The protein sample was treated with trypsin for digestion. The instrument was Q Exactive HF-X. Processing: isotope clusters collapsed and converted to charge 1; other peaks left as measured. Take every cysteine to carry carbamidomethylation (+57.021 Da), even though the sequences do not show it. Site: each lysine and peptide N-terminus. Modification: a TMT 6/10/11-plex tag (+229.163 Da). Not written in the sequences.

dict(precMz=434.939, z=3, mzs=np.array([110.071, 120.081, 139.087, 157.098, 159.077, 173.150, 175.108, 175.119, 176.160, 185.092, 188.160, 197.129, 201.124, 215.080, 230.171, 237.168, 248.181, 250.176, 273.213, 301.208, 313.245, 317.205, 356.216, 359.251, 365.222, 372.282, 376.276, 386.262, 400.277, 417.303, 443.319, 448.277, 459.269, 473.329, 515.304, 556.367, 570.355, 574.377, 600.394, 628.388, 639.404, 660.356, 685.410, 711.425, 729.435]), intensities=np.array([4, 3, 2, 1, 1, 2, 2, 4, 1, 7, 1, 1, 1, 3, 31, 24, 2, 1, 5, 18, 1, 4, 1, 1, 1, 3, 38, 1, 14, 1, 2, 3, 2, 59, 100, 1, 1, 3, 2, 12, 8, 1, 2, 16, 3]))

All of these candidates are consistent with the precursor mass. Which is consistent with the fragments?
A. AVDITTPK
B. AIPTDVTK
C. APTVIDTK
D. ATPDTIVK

Option A: AVDITTPK. Count the b and y ions that match: 9 for A, 2 for B, 2 for C and 2 for D.

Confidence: 99%
Interpreted peaks: b3 (515.304), y2 (473.329), y1 (376.276), tag ion (230.171), y2++ (237.168), b1 (301.208), b5-H2O (711.425), b2 (400.277), b4 (628.388), a1 (273.213), b5 (729.435), a2 (372.282), y3 (574.377), a4 (600.394), y1-NH3 (359.251), y3-H2O (556.367)